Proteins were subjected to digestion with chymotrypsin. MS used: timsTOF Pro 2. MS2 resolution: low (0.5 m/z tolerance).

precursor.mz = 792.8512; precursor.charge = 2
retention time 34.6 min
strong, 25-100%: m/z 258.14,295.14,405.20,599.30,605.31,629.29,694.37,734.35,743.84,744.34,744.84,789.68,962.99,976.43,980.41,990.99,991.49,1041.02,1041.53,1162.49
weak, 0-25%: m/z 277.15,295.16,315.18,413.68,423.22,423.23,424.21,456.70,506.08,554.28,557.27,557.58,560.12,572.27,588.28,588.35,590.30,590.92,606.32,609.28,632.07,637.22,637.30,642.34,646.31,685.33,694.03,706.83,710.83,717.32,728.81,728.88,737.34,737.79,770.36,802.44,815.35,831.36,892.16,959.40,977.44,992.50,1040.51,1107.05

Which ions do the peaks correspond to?
y2 +EF	295.14
y3 +Q	423.22
y4 +W	609.28
y5 +Q	737.34
y7 +EN	980.41
b2 +IY	277.15
b4 +DN	506.08
b5 +V	605.31
b6 +E	734.35
b8 +NQ	976.43
b9 +W	1162.49
y3-H2O	405.20
b5-NH3	588.28
b6-NH3	717.32
b7-NH3	831.36
b8-NH3	959.40
b5 isotope	606.32
b8 isotope	977.44

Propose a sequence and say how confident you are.
IYDNVENQWQEF
Probability: 0.99
Other possibilities: none in contention

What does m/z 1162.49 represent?
Identity of m/z 1162.49: b9 - the first 9 residues (IYDNVENQW), charge 1+.

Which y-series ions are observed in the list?
y2, y3, y4, y5 and y7.

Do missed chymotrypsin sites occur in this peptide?
2, located after Y2 and W9.

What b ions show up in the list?
b2, b4, b5, b6, b8 and b9.